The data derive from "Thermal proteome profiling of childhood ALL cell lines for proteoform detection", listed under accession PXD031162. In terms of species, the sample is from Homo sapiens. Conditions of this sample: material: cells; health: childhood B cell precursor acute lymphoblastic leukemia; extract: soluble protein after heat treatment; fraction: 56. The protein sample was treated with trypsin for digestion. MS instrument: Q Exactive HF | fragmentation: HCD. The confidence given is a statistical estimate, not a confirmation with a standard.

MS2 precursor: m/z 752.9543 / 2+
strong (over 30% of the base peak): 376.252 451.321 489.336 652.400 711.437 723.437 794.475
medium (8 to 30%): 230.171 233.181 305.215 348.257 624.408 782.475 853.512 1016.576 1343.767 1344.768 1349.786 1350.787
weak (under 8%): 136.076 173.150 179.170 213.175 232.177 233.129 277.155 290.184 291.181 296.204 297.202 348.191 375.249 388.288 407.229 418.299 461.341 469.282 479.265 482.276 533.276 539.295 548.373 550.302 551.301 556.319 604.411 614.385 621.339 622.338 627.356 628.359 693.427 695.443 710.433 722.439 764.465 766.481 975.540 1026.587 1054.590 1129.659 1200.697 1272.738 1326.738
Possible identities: {"[+304.2071]-ALYAAPYK[+304.2071]": "near certain, 99%"}
Modifications: a TMTpro tag on the N-terminus and a TMTpro tag on K8
Chemical formula: C60[13C]14H115N11[15N]4O17
Intensity explained: 75%
Protein match: Glycolipid transfer protein (GLTP, Q9NZD2)
Residues: 151-158
Organism: Homo sapiens
Neutral mass: 1503.894 Da
Specificity: one end was not made by the enzyme
Residues the ladder does not order: none
What each peak is:
mz,ion
136.076,imm Y
277.155,internal-LY
305.215,intact tag
348.191,internal-LYA
348.257,a1
376.252,b1
451.321,y1
461.341,a2
489.336,b2
614.385,y2
624.408,a3
652.400,b3
693.427,y3-H2O
695.443,a4
711.437,y3
723.437,b4
764.465,y4-H2O
766.481,a5
782.475,y4
794.475,b5
853.512,y5
1016.576,y6
1054.590,b7
1129.659,y7